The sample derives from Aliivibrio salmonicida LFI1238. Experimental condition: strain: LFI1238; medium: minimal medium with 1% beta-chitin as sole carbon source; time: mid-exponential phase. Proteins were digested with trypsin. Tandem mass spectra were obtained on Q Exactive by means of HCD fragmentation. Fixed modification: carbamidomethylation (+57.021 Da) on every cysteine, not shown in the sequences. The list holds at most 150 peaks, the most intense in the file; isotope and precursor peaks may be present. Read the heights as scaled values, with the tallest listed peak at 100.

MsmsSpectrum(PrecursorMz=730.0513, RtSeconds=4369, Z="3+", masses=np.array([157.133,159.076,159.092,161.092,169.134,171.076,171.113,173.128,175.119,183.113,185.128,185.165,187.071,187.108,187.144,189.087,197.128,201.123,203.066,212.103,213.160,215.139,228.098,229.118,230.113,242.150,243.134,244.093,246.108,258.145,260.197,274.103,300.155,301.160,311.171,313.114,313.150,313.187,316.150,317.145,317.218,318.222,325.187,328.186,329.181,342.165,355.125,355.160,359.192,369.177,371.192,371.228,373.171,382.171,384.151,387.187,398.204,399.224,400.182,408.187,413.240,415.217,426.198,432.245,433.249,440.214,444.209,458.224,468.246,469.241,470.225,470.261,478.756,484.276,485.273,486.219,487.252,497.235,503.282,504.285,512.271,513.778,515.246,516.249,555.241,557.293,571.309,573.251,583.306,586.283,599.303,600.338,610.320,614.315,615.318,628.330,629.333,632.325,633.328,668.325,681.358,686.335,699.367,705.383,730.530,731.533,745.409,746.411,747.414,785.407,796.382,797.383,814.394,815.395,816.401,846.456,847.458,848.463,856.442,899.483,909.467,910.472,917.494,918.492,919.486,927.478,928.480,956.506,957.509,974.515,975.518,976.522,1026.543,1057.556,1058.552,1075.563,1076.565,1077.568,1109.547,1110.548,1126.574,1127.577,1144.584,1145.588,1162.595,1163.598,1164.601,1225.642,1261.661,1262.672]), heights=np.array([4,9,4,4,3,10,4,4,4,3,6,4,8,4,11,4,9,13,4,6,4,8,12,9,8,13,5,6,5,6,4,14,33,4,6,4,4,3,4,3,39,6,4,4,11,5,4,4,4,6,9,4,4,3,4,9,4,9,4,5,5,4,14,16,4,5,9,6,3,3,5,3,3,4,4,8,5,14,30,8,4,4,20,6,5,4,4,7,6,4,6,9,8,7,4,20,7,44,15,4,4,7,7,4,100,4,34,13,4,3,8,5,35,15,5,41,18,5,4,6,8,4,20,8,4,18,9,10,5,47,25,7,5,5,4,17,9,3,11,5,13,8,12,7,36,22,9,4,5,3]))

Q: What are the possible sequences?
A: AGLSDAIADLVSTGATLEAN[Deamidated]GLK [very strong]

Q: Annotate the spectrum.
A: [(260.20, "y2"), (317.22, "y3"), (432.25, "y4"), (503.28, "y5"), (632.33, "y6"), (745.41, "y7"), (846.46, "y8"), (917.49, "y9"), (974.52, "y10"), (1075.56, "y11"), (1162.60, "y12"), (1261.66, "y13"), (242.15, "b3"), (329.18, "b4"), (444.21, "b5"), (515.25, "b6"), (628.33, "b7"), (699.37, "b8"), (814.39, "b9"), (927.48, "b10"), (1026.54, "b11"), (415.22, "y4-NH3"), (614.32, "y6-H2O"), (899.48, "y9-H2O"), (956.51, "y10-H2O"), (478.76, "y10-H2O++"), (1057.56, "y11-H2O"), (1144.58, "y12-H2O"), (311.17, "b4-H2O"), (426.20, "b5-H2O"), (497.24, "b6-H2O"), (610.32, "b7-H2O"), (681.36, "b8-H2O"), (796.38, "b9-H2O"), (909.47, "b10-H2O"), (487.25, "a6"), (600.34, "a7"), (157.13, "internal-AI-CO"), (159.08, "internal-TG"), (161.09, "internal-ST-CO"), (171.08, "internal-ST-H2O"), (171.11, "internal-GL"), (173.13, "internal-LS-CO"), (183.11, "internal-LS-H2O"), (185.13, "internal-AI"), (185.17, "internal-LV-CO"), (187.07, "internal-DA"), (187.11, "internal-VS"), (187.14, "internal-TL-CO"), (189.09, "internal-ST"), (197.13, "internal-TL-H2O"), (201.12, "internal-LS"), (203.07, "internal-SD"), (212.10, "internal-TGA-H2O"), (213.16, "internal-LV"), (215.14, "internal-TL"), (228.10, "internal-STG-H2O"), (229.12, "internal-DL"), (230.11, "internal-TGA"), (243.13, "internal-LE"), (244.09, "internal-AN[Deamidated]G"), (246.11, "internal-STG"), (258.15, "internal-GLS"), (274.10, "internal-SDA"), (300.16, "internal-DAI"), (316.15, "internal-LSD"), (317.15, "internal-STGA"), (328.19, "internal-DLV"), (371.19, "internal-DAIA"), (373.17, "internal-GLSD"), (387.19, "internal-LSDA"), (399.22, "internal-ADLV"), (413.24, "internal-IADL"), (301.16, "internal-DAI iso1"), (318.22, "y3 iso1"), (433.25, "y4 iso1"), (504.29, "y5 iso1"), (516.25, "b6 iso1"), (615.32, "y6-H2O iso1"), (629.33, "b7 iso1"), (633.33, "y6 iso1"), (746.41, "y7 iso1"), (747.41, "y7 iso2"), (797.38, "b9-H2O iso1"), (815.40, "b9 iso1"), (816.40, "b9 iso2"), (847.46, "y8 iso1"), (848.46, "y8 iso2"), (910.47, "b10-H2O iso1"), (918.49, "y9 iso1"), (928.48, "b10 iso1"), (957.51, "y10-H2O iso1"), (975.52, "y10 iso1"), (976.52, "y10 iso2"), (1058.55, "y11-H2O iso1"), (1076.57, "y11 iso1"), (1077.57, "y11 iso2"), (1145.59, "y12-H2O iso1"), (1163.60, "y12 iso1"), (1164.60, "y12 iso2"), (1262.67, "y13 iso1")]

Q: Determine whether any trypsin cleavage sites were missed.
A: Zero missed sites.

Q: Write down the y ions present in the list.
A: y2, y3, y4, y5, y6, y7, y8, y9, y10, y11, y12 and y13.